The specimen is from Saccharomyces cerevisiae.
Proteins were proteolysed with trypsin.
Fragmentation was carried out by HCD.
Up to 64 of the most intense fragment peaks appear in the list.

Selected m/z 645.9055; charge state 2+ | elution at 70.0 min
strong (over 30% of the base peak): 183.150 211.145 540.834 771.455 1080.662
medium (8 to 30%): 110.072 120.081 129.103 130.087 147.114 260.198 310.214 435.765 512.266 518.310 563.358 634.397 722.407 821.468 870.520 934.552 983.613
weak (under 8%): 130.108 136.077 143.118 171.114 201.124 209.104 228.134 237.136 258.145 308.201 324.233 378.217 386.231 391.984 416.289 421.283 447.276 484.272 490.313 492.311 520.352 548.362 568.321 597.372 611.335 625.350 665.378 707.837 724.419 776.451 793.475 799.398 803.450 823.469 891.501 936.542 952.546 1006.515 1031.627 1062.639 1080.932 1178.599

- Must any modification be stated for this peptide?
  No.

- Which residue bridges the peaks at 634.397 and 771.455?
  For a gap of 137.058, the match is histidine (H), with residue mass 137.059.

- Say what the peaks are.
  a2 = 183.150, b2 = 211.145, y10^2 = 540.834, y10 = 1080.662, y7 = 771.455, y8 = 870.520, y1 = 147.114, y6 = 634.397, y1-H2O = 129.103, y8^2 = 435.765, y2 = 260.198, y5 = 563.358, y1-NH3 = 130.087, imm F = 120.081, int. PLV = 310.214, y9 = 983.613, int. PLVHA = 518.310, imm H = 110.072, int. PLVHAF = 665.378, y7^2 = 386.231, int. PLVH = 447.276, y4 = 416.289, y11^2 = 597.372, y9^2 = 492.311, b3 = 308.201, int. HA = 209.104, b4 = 421.283, int. VH = 237.136, b5 = 520.352

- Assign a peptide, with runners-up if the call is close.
  PLPLVHAFGVLK
Posterior probability: 99%

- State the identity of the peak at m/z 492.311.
  The peak at m/z 492.311 is the ion y9^2, which here means the last 9 residues (LVHAFGVLK), charge 2+.

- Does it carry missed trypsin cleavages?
  None.

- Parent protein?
  Fumarate hydratase, mitochondrial (FUM1, P08417), residues 67 to 78.

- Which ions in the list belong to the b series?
  b2, b3, b4 and b5.